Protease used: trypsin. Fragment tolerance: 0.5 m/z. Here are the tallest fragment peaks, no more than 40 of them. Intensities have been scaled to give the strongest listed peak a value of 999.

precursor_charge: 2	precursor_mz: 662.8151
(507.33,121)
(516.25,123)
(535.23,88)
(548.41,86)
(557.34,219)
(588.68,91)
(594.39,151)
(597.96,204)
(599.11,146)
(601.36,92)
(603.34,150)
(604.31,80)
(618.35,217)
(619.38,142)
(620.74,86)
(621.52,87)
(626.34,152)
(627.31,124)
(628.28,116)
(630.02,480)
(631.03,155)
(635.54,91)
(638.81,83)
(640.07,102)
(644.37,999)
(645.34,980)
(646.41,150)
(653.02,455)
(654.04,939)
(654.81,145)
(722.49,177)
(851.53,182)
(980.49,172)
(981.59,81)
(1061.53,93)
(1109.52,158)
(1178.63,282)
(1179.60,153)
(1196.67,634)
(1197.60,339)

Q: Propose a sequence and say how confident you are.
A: KSEEEQSSSSVK, probability 0.99

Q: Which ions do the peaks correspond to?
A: 654.04 precursor-18^2, 1196.67 y11, 1197.60 y11 13C, 1178.63 b11, 851.53 y8, 722.49 y7, 980.49 y9, 1109.52 y10, 594.39 y6, 603.34 b5, 507.33 y5, 1061.53 b10-18, 981.59 y9 13C

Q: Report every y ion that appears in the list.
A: y5, y6, y7, y8, y9, y10 and y11.